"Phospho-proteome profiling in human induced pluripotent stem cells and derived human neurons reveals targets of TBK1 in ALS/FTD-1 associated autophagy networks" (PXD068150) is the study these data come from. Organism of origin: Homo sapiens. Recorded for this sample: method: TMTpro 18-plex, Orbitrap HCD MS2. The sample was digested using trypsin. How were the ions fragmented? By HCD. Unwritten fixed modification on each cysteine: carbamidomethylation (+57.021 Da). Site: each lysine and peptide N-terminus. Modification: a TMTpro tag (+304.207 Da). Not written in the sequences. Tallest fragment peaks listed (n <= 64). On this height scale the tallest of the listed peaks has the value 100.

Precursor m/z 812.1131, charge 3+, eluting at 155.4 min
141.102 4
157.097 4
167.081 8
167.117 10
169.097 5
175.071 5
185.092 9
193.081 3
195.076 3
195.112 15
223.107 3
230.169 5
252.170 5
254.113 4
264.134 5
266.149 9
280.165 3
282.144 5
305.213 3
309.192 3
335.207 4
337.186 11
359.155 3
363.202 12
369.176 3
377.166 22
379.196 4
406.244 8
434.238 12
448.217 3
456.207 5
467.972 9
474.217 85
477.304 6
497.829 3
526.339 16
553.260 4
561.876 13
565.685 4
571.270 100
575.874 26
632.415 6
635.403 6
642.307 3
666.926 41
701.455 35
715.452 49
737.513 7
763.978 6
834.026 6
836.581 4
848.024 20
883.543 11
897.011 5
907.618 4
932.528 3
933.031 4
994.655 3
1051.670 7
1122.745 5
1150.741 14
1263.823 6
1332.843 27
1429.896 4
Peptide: KVASGVLS(+79.97)PPPAAPPPSSS [99%]
Molecular formula: C94[13C]14H179N22[15N]4O34P | Monoisotopic mass: 2433.3166 Da | Explained intensity: 84% | Bond coverage: 12 of 18 | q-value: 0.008 | Source protein: BPTF-associated chromatin complex component 1 (BACC1, Q8IXM2) | Residues: 103-121 | Organism: Homo sapiens | Observed mass: 2433.317 Da | Residues whose order the peaks leave open: S8-A12, P16-S17
Explained peaks:
571.270 → y6
474.217 → y5
715.452 → b9-H3PO4++
666.926 → b8-H3PO4++
1332.843 → b8-H3PO4
575.874 → b6++
377.166 → y4
848.024 → b12-H3PO4++
526.339 → b5++
195.112 → int PP
1150.741 → b6
434.238 → int PPPAA
363.202 → int PPPA
883.543 → b13-H3PO4++
337.186 → int PPAA
167.117 → int PP-CO
266.149 → int PPA
185.092 → int PS
167.081 → int PS-H2O
737.513 → b1
1051.670 → b5
763.978 → b10-H3PO4++
1263.823 → b7
632.415 → b7++
175.071 → y2-H2O
264.134 → int PPS-H2O
456.207 → y5-H2O
169.097 → int PA
1122.745 → a6
897.011 → b12++
282.144 → int PPS
157.097 → int GV
907.618 → b3
836.581 → b2
141.102 → int PA-CO
553.260 → y6-H2O
379.196 → int PPPS
1429.896 → b9-H3PO4
933.031 → b13++ M+1
359.155 → y4-H2O
369.176 → int PPSS
193.081 → y2
642.307 → y7
497.829 → b4++
994.655 → b4
305.213 → intact tag
932.528 → b13++